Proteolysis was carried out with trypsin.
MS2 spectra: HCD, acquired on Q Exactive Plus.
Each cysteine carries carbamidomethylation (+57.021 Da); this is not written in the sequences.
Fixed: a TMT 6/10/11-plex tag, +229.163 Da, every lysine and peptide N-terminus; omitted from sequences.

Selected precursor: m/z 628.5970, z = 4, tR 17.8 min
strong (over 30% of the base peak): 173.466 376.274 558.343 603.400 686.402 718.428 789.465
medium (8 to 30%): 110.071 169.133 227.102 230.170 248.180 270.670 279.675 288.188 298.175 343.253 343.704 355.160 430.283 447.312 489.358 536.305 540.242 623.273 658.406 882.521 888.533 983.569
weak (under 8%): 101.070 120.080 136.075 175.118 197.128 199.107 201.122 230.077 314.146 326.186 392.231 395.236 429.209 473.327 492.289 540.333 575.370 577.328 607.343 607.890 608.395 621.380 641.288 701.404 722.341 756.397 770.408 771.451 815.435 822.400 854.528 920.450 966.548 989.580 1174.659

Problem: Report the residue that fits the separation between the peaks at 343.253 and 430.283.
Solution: Difference 87.030, in line with serine (S) (residue mass 87.032).

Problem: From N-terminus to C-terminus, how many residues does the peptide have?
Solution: Residues: 19.

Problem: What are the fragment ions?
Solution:
m/z 101.07: Q immonium
m/z 169.13: internal-PV-CO
m/z 197.13: internal-PV
m/z 199.11: internal-TP
m/z 201.12: internal-VT
m/z 227.10: internal-PE
m/z 230.08: internal-N(+0.98)N
m/z 230.17: tag ion
m/z 298.18: internal-PVT
m/z 314.15: internal-QGQ
m/z 343.25: b1
m/z 355.16: internal-PEQ
m/z 376.27: y1
m/z 395.24: y5++
m/z 430.28: b2
m/z 489.36: y2
m/z 540.24: internal-PEQGQ
m/z 540.33: b3-H2O
m/z 558.34: b3
m/z 603.40: y3
m/z 641.29: internal-PEQGQT
m/z 658.41: a4
m/z 686.40: b4
m/z 701.40: y4-NH3
m/z 718.43: y4
m/z 756.40: y12-NH3++
m/z 789.47: y5
m/z 815.44: y13++
m/z 854.53: a6
m/z 882.52: b6
m/z 888.53: y6
m/z 966.55: b7-NH3
m/z 983.57: b7
m/z 989.58: y7
m/z 1174.66: y9

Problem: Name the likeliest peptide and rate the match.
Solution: ISQQPVTPEQGQTVAN(+0.98)NIK (98%)